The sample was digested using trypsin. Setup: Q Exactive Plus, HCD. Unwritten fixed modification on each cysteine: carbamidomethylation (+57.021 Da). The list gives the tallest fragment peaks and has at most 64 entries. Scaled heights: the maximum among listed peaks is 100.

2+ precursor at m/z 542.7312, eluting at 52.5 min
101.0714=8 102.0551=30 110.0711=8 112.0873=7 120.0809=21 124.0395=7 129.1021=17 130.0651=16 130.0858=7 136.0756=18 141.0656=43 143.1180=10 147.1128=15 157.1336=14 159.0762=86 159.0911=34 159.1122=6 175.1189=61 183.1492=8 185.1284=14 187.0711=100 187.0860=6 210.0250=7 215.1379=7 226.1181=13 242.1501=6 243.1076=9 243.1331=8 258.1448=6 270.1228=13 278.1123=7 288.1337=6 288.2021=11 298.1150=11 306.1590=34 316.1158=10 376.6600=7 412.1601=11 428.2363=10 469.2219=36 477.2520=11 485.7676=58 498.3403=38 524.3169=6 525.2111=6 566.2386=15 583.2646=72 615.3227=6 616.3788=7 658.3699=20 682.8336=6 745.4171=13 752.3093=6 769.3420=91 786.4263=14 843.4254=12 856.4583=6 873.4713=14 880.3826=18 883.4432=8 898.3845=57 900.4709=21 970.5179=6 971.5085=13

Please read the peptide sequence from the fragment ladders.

The precursor m/z of 542.7312 at charge 2+ translates to a neutral mass of 1083.448 Da.

The y ions, taken from the C-terminus, build up from water plus a proton (19.018):
y1 175.1189: +156.1011 = R
y2 306.1590: +131.0401 = M
y3 469.2219: +163.0629 = Y
y4 583.2646: +114.0427 = N
y5 769.3420: +186.0774 = W
y6 898.3845: +129.0425 = E
From the final y ion to the whole peptide (MH+): 186.07 = tentatively W, or A + D, or E + G, order unknown

b-ion ladder, read starting at the N-terminus, from a single proton (1.007):
b 187.0711: +186.0638 = tentatively W, or A + D, or E + G, order unknown
b 316.1158: +129.0447 = E

These steps get as far as <186.0638>EWNYMR, leaving the gaps open.

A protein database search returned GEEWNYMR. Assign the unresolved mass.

186.0638 Da is GE, whose residues add up to 186.064.
The whole peptide comes to 1083.444 Da, against 1083.448 measured.

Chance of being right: 0.99
Peak identities:
  187.0711 b2
  769.3420 y5
  159.0762 a2
  583.2646 y4
  175.1189 y1
  898.3845 y6
  469.2219 y3
  159.0911 immonium W
  306.1590 y2
  102.0551 immonium E
  136.0756 immonium Y
  880.3826 y6-H2O
  566.2386 y4-NH3
  316.1158 b3
  278.1123 int(NY)
  376.6600 y5-NH3²⁺
  112.0873 immonium R-NH3